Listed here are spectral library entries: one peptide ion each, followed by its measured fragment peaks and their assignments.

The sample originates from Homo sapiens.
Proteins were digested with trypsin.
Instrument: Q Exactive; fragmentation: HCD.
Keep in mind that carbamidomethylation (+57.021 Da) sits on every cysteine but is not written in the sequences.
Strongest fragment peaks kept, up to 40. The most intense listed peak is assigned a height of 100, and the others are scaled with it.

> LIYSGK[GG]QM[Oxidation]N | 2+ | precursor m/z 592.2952
131.118(3)
133.061(11) <y1+>
136.076(28) <immonium Y>
143.118(37)
166.054(15)
171.113(10)
195.077(3)
199.181(100) <a2+>
213.087(7)
217.858(7)
223.108(6) <int. YS-CO>
227.176(29) <b2+>
242.150(4)
249.160(3)
251.103(5) <int. YS>
259.075(9)
277.086(17)
280.097(6) <y2+>
295.096(6)
300.167(5) <int. GK[GG]>
371.206(3) <int. K[GG]Q>
387.200(5) <int. SGK[GG]>
390.145(7) <y3-H2O+>
391.127(4) <y3-NH3+>
408.155(8) <y3+>
428.226(5) <int. GK[GG]Q>
442.132(6)
513.169(4)
515.260(3) <int. SGK[GG]Q>
550.264(5) <int. YSGK[GG]>
650.292(3) <y4+>
678.322(6)
707.316(4) <y5+>
730.351(3) <y6-CH4SO+>
761.358(3)
794.348(7) <y6+>
825.359(4)
893.414(4) <y7-CH4SO+>
940.386(3) <y7-NH3+>
957.412(9) <y7+>
Conf.: 0.99

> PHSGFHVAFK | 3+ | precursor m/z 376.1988
110.072(100) <immonium H>
120.081(46) <immonium F>
129.103(49) <y1-H2O+>
130.087(30) <y1-NH3+>
136.076(11)
141.066(5)
147.113(38) <y1+>
162.103(5)
166.062(17)
171.113(4) <int. VA>
191.118(6)
207.124(8) <a2+>
218.150(10)
219.044(4)
225.099(7) <int. HS>
235.119(28) <b2+>
237.135(4) <int. HV>
269.630(9)
283.628(14)
294.182(19) <y2+>
301.177(8) <y5++>
318.157(14)
323.149(4) <b6-H2O++>
332.154(23) <b6++>
333.162(13)
343.848(5) <y9+++>
365.219(26) <y3+>
367.691(4)
368.681(12)
381.688(8) <b7++>
401.194(7)
429.189(15) <int. HSGF>
446.740(6) <y8++>
464.288(11) <y4+>
498.248(4) <a5+>
515.267(4) <y9++>
526.243(8) <b5+>
566.248(10)
599.295(6)
663.300(6) <b6+>
Conf.: 0.99